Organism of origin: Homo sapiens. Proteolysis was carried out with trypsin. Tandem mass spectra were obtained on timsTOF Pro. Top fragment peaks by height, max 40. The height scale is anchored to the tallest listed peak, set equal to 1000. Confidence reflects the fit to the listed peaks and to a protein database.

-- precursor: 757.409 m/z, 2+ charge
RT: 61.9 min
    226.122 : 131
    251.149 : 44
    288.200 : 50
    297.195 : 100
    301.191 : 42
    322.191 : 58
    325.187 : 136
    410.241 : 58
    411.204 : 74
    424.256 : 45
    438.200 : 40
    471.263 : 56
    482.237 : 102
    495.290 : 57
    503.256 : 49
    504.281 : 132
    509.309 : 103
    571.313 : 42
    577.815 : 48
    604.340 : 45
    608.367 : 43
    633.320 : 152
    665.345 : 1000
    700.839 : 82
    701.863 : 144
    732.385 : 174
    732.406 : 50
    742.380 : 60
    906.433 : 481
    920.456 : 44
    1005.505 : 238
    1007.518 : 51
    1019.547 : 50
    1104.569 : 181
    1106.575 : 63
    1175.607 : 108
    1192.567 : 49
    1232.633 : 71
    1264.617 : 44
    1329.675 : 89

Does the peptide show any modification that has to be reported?
Yes; propionamide on C8.

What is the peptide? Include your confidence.
IAPGAVVC(+71.04)VESEIR
Estimated confidence: 0.99

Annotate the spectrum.
288.200 (y2); 504.281 (y4); 633.320 (y5); 732.385 (y6); 906.433 (y7); 1005.505 (y8); 503.256 (y8 2+); 1104.569 (y9); 1175.607 (y10); 1232.633 (y11); 1329.675 (y12); 665.345 (y12 2+); 410.241 (b5); 509.309 (b6); 608.367 (b7); 325.187 (int. PGAV); 424.256 (int. PGAVV)

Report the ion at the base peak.
m/z 665.345 corresponds to y12 2+, i.e. the last 12 residues (PGAVVCVESEIR), charge 2+.

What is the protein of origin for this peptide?
Dynactin subunit 6 (DCTN6, O00399), residues 11 to 24.

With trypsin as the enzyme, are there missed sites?
Missed cleavages: none.